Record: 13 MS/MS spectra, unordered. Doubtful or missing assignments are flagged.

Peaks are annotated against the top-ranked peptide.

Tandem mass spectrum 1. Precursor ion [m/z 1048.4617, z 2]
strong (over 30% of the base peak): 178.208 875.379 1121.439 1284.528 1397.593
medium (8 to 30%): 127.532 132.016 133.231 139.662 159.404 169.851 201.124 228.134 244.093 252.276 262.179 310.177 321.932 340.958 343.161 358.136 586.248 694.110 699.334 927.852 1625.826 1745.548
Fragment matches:
mz,ion
310.18,y2
875.38,y7
1121.44,y9
1284.53,y10
1397.59,y11
343.16,b3
586.25,b5
699.33,b6
201.12,a2
228.13,int IN
244.09,int NE
358.14,int NEN
Top hit: DINENILYMDGDTYEYK
Reliability: 0.90
Other possibilities: nothing close

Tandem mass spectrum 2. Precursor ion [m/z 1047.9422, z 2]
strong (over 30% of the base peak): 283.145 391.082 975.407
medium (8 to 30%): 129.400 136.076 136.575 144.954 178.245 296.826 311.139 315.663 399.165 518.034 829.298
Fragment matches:
mz,ion
975.41,y8
311.14,b2
283.15,a2
399.17,int PWD
136.08,immonium Y
Top hit: FYYTDIWMPWDEADDK
Reliability: 0.60
Other possibilities: nothing close

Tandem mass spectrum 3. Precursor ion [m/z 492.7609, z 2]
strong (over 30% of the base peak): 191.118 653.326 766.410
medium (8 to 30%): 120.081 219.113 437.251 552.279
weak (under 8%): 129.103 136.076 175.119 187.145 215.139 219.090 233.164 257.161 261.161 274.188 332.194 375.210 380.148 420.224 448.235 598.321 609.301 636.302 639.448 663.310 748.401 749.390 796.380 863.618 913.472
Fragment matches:
mz,ion
175.12,y1
274.19,y2
437.25,y3
552.28,y4
653.33,y5
766.41,y6
913.47,y7
219.11,b2
332.19,b3
257.16,y2-NH3
420.22,y3-NH3
636.30,y5-NH3
748.40,y6-H2O
749.39,y6-NH3
448.24,y7-H2O++
191.12,a2
187.15,int IT-CO
215.14,int IT
233.16,int FI-CO
261.16,int FI
380.15,int TDY
120.08,immonium F
136.08,immonium Y
Top hit: AFITDYVR
Reliability: 0.99
Other possibilities: nothing close

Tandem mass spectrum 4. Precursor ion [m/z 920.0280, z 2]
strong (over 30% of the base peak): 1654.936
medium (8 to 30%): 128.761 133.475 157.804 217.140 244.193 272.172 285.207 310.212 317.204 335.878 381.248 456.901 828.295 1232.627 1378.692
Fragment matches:
mz,ion
1232.63,y11
1654.94,y15
381.25,b4
310.21,int LPV
Top hit: ALPVLLHALHLAAQDEK
Reliability: 0.60
Other possibilities: nothing close

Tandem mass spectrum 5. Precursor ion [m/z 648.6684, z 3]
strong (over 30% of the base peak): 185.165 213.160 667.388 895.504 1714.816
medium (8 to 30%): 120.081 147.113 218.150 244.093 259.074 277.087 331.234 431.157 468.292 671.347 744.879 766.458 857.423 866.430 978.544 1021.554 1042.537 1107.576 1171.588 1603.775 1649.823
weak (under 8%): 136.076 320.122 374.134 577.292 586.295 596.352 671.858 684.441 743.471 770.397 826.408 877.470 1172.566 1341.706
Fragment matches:
mz,ion
147.11,y1
218.15,y2
331.23,y3
468.29,y4
596.35,y5
667.39,y6
766.46,y7
895.50,y8
1042.54,y9
1171.59,y10
586.30,y10++
671.35,y12++
744.88,y13++
1603.78,y14
866.43,y15++
213.16,b2
978.54,y9-CH4SO
1107.58,y10-CH4SO
577.29,y10-H2O++
1714.82,y15-NH3
857.42,y15-H2O++
185.17,a2
244.09,int QD
259.07,int EM(+15.99)-H2O
277.09,int EM(+15.99)
320.12,int DFG
120.08,immonium F
Top hit: LVQDFGLEM(+15.99)EVAQHLAK
Reliability: 0.99
Other possibilities: nothing close

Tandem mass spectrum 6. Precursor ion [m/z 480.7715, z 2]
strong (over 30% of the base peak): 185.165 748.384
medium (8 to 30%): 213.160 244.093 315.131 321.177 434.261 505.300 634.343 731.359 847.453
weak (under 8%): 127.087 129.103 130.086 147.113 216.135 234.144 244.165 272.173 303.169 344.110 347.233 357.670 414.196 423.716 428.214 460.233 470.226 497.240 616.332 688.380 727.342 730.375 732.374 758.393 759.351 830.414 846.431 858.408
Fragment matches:
mz,ion
147.11,y1
234.14,y2
321.18,y3
434.26,y4
505.30,y5
634.34,y6
748.38,y7
847.45,y8
213.16,b2
129.10,y1-H2O
130.09,y1-NH3
216.14,y2-H2O
303.17,y3-H2O
616.33,y6-H2O
730.38,y7-H2O
731.36,y7-NH3
185.17,a2
244.09,int NE
315.13,int NEA
414.20,int VNEA
428.21,int NEAL
Top hit: LVNEALSSK
Reliability: 0.99
Other possibilities: nothing close

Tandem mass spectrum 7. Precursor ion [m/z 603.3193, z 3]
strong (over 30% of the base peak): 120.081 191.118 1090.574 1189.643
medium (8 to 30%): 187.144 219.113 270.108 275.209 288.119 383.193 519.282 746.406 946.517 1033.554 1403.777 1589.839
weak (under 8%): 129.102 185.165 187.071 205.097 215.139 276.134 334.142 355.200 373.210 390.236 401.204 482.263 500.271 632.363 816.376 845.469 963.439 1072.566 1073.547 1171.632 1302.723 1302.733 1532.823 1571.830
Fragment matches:
mz,ion
275.21,y2
390.24,y3
519.28,y4
632.36,y5
746.41,y6
845.47,y7
946.52,y8
1033.55,y9
1090.57,y10
1189.64,y11
1302.72,y12
1403.78,y13
1532.82,y14
1589.84,y15
219.11,b2
276.13,b3
129.10,y1-H2O
373.21,y3-NH3
1072.57,y10-H2O
1073.55,y10-NH3
1171.63,y11-H2O
1571.83,y15-H2O
191.12,a2
187.07,int GE
187.14,int TI-CO
205.10,int FG
215.14,int TI
270.11,int GET-H2O
288.12,int GET
334.14,int FGE
401.20,int GETI
120.08,immonium F
Top hit: AFGETIVGSTVNIEDKK
Reliability: 0.99
Other possibilities: nothing close

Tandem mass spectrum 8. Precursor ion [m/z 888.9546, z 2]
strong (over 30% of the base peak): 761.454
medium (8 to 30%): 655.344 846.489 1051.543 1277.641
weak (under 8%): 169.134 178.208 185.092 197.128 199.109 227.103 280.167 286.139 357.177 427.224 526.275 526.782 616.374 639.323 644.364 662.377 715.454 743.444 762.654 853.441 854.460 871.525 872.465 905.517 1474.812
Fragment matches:
mz,ion
655.34,y6
853.44,y8
427.22,y8++
1051.54,y10
526.28,y10++
1277.64,y12
639.32,y12++
185.09,b2-H2O
286.14,b3-H2O
Top hit: TTTPVPEPTPTPPANEK
Reliability: 0.90
Other possibilities: nothing close

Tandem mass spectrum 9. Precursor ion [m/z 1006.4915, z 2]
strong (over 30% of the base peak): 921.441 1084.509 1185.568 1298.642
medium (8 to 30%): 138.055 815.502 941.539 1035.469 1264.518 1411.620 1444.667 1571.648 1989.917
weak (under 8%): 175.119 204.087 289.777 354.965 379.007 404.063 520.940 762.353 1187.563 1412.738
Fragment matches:
mz,ion
175.12,y1
921.44,y8
1084.51,y9
1185.57,y10
1298.64,y11
Top hit: ISNGDNILTYGC(+57.02)SSLIER
Reliability: 0.90
Other possibilities: nothing close

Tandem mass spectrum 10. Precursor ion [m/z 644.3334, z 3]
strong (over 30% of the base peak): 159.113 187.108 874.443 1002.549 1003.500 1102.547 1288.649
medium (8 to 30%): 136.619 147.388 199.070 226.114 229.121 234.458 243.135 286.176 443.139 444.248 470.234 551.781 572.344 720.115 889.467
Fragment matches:
mz,ion
444.25,y4
572.34,y5
889.47,y8
1002.55,y9
199.07,b2-H2O
443.14,b4-H2O
Top hit: ESEDLLEILDTTKPAEK
Reliability: 0.90
Other possibilities: nothing close

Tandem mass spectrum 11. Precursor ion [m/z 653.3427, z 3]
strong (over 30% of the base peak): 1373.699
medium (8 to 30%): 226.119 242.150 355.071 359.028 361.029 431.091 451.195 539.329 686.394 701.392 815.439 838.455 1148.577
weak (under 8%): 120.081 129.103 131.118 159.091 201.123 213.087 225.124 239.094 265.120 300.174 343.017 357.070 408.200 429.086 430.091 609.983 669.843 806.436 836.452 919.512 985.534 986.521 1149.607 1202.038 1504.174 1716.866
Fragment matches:
mz,ion
701.39,y6
838.46,y7
985.53,y8
1148.58,y9
1373.70,y11
1716.87,y14
242.15,b2
225.12,b2-NH3
226.12,int PQ
120.08,immonium F
Top hit: IQETLPQYFHGEVLQR
Reliability: 0.90
Other possibilities: nothing close

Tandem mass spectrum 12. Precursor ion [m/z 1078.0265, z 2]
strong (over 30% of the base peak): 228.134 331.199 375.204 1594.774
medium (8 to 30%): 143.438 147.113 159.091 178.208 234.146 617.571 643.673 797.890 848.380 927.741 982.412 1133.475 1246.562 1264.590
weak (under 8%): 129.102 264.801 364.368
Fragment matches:
mz,ion
147.11,y1
234.15,y2
331.20,y3
1594.77,y15
797.89,y15++
228.13,b2
375.20,b3
129.10,y1-H2O
159.09,immonium W
Top hit: INFWPDGAHQEIESSIPSK
Reliability: 0.90
Other possibilities: nothing close

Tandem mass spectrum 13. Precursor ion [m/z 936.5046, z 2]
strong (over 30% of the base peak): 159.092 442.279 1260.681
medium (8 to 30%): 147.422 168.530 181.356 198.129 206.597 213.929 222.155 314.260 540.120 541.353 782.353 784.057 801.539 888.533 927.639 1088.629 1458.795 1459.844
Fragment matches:
mz,ion
442.28,y4
541.35,y5
888.53,y8
1088.63,y10
1260.68,y12
1458.80,y14
159.09,immonium W
Top hit: VAWGPTGDSLSFIVPLGR
Reliability: 0.90
Other possibilities: nothing close

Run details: Species in the dataset: Spodoptera frugiperda and Trichoplusia ni. The proteins underwent trypsin digestion. Where isotope peaks gave a fragment's charge, it was converted to its singly charged m/z.